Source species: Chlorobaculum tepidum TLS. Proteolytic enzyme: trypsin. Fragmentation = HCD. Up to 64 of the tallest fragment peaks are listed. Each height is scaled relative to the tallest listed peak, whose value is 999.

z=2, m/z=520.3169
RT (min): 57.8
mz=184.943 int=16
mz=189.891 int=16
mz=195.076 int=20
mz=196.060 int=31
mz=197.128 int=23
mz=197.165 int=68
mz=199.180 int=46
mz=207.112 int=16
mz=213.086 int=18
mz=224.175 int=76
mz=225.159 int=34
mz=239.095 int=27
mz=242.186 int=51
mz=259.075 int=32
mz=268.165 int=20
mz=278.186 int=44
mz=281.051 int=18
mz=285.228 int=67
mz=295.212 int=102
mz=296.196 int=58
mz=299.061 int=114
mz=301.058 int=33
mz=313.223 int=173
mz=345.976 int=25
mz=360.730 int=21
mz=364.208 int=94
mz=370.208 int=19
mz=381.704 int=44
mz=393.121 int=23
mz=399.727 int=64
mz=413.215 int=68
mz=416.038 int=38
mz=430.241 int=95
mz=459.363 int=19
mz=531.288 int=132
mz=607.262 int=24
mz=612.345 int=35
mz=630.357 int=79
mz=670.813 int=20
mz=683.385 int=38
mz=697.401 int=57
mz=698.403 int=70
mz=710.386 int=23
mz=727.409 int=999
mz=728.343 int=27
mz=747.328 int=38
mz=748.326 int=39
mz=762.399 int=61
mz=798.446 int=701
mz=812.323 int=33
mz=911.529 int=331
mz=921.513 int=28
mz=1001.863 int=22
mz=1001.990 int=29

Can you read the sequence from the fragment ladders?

The precursor sits at m/z 520.3169 with charge 2+, so the neutral mass is 1038.619 Da.

y ladder, starting at 19.018 for water plus a proton, read from the C-terminus:
y? 430.241: +411.223 = an unread stretch
y? 531.288: +101.047 = T
y? 630.357: +99.069 = V
y? 727.409: +97.052 = P
y? 798.446: +71.037 = A
y? 911.529: +113.083 = L/I
End of the y ladder to MH+: 128.10 = K

The b ladder begins at 1.007 (a proton) and is read from the N-terminus:
b2 242.186: +241.179 = a mass that would fit K + L/I
b3 313.223: +71.037 = A

The steps fix KLAPVT[gap 411.223], where a mass stands for residues that they leave open. Mass does not tell L from I, so L stands for either.

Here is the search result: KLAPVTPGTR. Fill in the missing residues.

PGTR accounts for the 411.223 gap (calc. 411.223).
Whole peptide: calculated 1038.619 Da, measured 1038.619.

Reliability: 99%
Assigned peaks: internal PV (197.128), b2-H2O (224.175), b2-NH3 (225.159), b2 (242.186), internal APV (268.165), a3 (285.228), b3-H2O (295.212), b3-NH3 (296.196), b3 (313.223), y7++ (364.208), y8++ (399.727), y4-NH3 (413.215), y4 (430.241), y5 (531.288), y6-H2O (612.345), y6 (630.357), y7-NH3 (710.386), y7 (727.409), y8 (798.446), y9 (911.529)